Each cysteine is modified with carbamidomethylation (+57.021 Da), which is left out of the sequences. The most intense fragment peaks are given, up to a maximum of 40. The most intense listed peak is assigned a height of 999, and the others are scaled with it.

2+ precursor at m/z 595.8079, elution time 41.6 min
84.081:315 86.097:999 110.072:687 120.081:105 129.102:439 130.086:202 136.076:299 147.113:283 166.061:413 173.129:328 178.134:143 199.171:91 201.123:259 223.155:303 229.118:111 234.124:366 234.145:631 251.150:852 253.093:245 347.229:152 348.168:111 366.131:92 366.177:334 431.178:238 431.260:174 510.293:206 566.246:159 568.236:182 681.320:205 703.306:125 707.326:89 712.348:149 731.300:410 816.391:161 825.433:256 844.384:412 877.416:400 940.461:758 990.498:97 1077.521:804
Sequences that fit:
  LHDLSDYISK (confidence 99%)
Modifications: none
Precursor error: +2.8 ppm
Share of listed intensity explained: 78%
Cleavages seen: 8 of 9
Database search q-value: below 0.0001
Source protein: Sugar ABC transporter substrate-binding protein (FUT82_05780, A0AAE6M7A2)
Protein positions: 108-117
Measured neutral mass: 1189.601 Da
Stretches of unproven order: S5-D6
Marked peaks: 84.08 [immonium K-NH3] | 86.10 [immonium L/I] | 110.07 [immonium H] | 129.10 [y1-H2O] | 130.09 [y1-NH3] | 136.08 [immonium Y] | 147.11 [y1] | 173.13 [int(LS-CO)] | 201.12 [int(LS)] | 223.16 [a2] | 229.12 [int(DL)] | 234.15 [y2] | 251.15 [b2] | 253.09 [int(HD)] | 347.23 [y3] | 348.17 [b3-H2O] | 366.13 [int(SDY)] | 366.18 [b3] | 431.18 [int(DLSD)] | 510.29 [y4] | 681.32 [b6] | 712.35 [y6] | 816.39 [a7] | 825.43 [y7] | 844.38 [b7] | 940.46 [y8] | 1077.52 [y9]

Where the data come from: The digesting enzyme was trypsin. Tandem mass spectra were obtained on Q Exactive.